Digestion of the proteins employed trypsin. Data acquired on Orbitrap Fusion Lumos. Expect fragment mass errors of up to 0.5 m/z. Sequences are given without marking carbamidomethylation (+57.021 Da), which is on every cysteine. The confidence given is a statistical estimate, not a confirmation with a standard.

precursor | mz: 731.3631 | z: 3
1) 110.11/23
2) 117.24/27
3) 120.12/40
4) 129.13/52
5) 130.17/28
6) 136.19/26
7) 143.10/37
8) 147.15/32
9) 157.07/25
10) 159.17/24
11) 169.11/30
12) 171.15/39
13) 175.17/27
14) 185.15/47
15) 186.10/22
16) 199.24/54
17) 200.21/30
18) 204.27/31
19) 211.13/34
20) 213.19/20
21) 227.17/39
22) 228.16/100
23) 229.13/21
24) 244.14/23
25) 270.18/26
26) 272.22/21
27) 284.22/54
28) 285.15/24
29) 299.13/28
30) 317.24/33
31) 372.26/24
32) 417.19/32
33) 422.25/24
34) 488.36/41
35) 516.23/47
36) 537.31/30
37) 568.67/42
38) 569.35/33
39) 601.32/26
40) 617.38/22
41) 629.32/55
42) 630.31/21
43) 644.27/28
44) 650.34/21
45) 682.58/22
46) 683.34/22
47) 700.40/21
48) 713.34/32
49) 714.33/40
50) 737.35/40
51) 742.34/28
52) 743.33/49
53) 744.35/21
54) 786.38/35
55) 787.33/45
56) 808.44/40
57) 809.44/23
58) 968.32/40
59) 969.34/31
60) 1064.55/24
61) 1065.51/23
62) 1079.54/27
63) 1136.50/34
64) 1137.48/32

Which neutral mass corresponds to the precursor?
2191.067 Da. Working: subtract the proton mass 1.00728 from the m/z, then multiply by 3.

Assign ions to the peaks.
- 147.15: y(1)+
- 422.25: y(3)+
- 537.31: y(4)+
- 650.34: y(5)+
- 737.35: y(6)+
- 808.44: y(7)+
- 968.32: y(8)+
- 1136.50: y(10)+
- 568.67: y(10)++
- 228.16: b(2)+
- 644.27: b(6)+
- 743.33: b(7)+
- 372.26: b(7)++
- 129.13: y(1)-H2O+
- 211.13: b(2)-NH3+
- 120.12: Imm-F
- 744.35: b(7)+ M+1
- 809.44: y(7)+ M+1
- 969.34: y(8)+ M+1

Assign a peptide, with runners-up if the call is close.
VQPGDM[+15.9949]VLLSPACASLDQFK
Match probability: 0.99
Competing matches: n/a

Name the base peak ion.
m/z 228.16 is due to b(2)+, that is, the first 2 residues (VQ), charge 1+.

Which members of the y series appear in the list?
y1, y3, y4, y5, y6, y7, y8 and y10.

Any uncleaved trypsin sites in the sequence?
Missed sites: 0.

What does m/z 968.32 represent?
The m/z 968.32 peak is y(8)+, meaning the last 8 residues (CASLDQFK), charge 1+.